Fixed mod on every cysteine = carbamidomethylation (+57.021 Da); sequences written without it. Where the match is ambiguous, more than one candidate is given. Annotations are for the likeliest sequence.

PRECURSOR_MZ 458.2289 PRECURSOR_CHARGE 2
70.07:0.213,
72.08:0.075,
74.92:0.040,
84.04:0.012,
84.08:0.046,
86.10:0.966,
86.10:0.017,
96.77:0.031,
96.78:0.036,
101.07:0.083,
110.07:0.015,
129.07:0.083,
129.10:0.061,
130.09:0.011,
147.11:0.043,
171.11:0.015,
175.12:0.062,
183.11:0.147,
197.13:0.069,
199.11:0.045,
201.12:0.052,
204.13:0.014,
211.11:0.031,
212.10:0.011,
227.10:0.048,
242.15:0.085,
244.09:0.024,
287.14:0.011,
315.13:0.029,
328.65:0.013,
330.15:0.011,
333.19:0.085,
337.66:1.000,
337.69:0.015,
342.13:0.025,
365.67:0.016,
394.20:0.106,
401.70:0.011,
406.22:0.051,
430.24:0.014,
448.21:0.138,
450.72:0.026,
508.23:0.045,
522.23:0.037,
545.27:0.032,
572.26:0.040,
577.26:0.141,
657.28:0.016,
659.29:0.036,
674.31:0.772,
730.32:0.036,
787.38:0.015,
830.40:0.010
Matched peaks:
- y1, 175.12
- y3, 333.19
- y4, 448.21
- y5, 577.26
- y6, 674.31
- y6(2+), 337.66
- y7(2+), 394.20
- b2, 129.07
- b3, 242.15
- y6-17, 657.28
- y6-18(2+), 328.65
- a2, 101.07
- int. PE-28, 199.11
- int. PE, 227.10
- int. PED, 342.13
- immonium P, 70.07
- immonium E-18, 84.04
- immonium L/I, 86.10
Proposed peptide: GALPEDSAR [99%]
PTMs: none | Chemical formula: C37H62N12O15 | Calculated mass: 914.4458 Da | Error: -2.7 ppm | Explained intensity: 77% | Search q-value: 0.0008 | Precursor neutral mass: 914.443 Da

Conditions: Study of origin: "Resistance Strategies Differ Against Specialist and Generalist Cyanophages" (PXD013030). Recorded for this sample: organism: Synechococcus; treatment: cyanophage infection. Peptides were produced with trypsin as the protease. These are HCD spectra acquired on Q Exactive.